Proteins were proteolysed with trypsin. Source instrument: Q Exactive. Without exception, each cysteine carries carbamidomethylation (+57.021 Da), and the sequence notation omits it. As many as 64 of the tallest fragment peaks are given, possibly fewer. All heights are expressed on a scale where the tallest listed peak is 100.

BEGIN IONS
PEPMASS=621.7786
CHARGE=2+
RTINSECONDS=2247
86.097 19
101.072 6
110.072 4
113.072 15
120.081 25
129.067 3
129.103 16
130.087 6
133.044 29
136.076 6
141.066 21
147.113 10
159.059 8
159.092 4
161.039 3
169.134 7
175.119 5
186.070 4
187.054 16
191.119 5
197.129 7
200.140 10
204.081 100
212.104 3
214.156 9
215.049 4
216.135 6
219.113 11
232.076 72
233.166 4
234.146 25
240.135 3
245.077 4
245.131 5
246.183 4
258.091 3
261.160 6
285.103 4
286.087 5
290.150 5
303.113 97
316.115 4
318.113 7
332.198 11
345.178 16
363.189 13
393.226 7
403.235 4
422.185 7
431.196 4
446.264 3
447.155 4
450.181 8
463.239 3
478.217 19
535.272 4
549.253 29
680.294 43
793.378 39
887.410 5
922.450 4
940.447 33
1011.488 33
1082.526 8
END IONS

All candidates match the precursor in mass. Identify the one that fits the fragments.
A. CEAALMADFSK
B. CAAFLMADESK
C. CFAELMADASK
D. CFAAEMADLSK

Candidate B. Matched b and y ions: 3 for A, 13 for B, 3 for C and 5 for D.

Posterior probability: 0.99
Peak assignments: 86.097 -> Imm-L/I, 120.081 -> Imm-F, 129.103 -> y(1)-18, 130.087 -> y(1)-17, 133.044 -> a(1), 147.113 -> y(1), 191.119 -> int(AF-28), 204.081 -> a(2), 216.135 -> y(2)-18, 219.113 -> int(AF), 232.076 -> b(2), 233.166 -> int(FL-28), 234.146 -> y(2), 245.077 -> int(DE), 245.131 -> int(LM), 261.160 -> int(FL), 285.103 -> b(3)-18, 290.150 -> int(AAF), 303.113 -> b(3), 316.115 -> int(ADE), 318.113 -> int(MAD), 332.198 -> int(AFL), 345.178 -> y(3)-18, 363.189 -> y(3), 403.235 -> int(AAFL), 422.185 -> a(4), 431.196 -> int(LMAD), 447.155 -> int(MADE), 450.181 -> b(4), 463.239 -> int(AFLM), 478.217 -> y(4), 549.253 -> y(5), 680.294 -> y(6), 793.378 -> y(7), 940.447 -> y(8), 1011.488 -> y(9), 1082.526 -> y(10)